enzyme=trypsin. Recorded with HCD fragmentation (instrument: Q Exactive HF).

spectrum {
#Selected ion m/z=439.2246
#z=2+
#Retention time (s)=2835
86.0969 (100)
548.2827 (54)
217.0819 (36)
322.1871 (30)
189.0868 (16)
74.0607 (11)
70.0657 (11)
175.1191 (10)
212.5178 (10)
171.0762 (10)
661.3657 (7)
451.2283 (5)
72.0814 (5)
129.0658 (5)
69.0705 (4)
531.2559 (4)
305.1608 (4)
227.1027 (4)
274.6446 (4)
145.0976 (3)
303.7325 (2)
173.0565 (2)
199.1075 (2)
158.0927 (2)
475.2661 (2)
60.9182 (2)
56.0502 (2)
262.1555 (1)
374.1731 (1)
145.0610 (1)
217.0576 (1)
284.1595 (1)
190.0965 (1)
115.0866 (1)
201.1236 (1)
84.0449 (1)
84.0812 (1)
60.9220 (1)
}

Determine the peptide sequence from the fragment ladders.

At charge 2+, a precursor m/z of 439.2246 gives a neutral mass of 876.435 Da.

Beginning at water plus a proton (19.018), read the y ions from the C-terminus:
y1 175.1191: +156.1013 = R
y2 322.1871: +147.0680 = F
y3 451.2283: +129.0412 = E
y4 548.2827: +97.0544 = P
y5 661.3657: +113.0830 = L/I
Last y -> MH+ (whole peptide): 216.08 = a gap consistent with C + L/I, or D + T, or E + S

Combined: [216.08 Da]LPEFR. These steps give only the mass of each gap. L is written for L/I.

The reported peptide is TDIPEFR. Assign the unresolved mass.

TD weighs 216.075, for the gap of 216.08.
Whole peptide: calculated 876.434 Da, measured 876.435.

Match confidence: confident
Annotated peaks:
m/z 175.1191: y(1)
m/z 322.1871: y(2)
m/z 451.2283: y(3)
m/z 548.2827: y(4)
m/z 274.6446: y(4)++
m/z 661.3657: y(5)
m/z 217.0819: b(2)
m/z 158.0927: y(1)-NH3
m/z 305.1608: y(2)-NH3
m/z 531.2559: y(4)-NH3
m/z 74.0607: a(1)
m/z 189.0868: a(2)
m/z 199.1075: int. PE-CO
m/z 227.1027: int. PE
m/z 374.1731: int. PEF
m/z 70.0657: imm P
m/z 84.0449: imm E-H2O
m/z 86.0969: imm L/I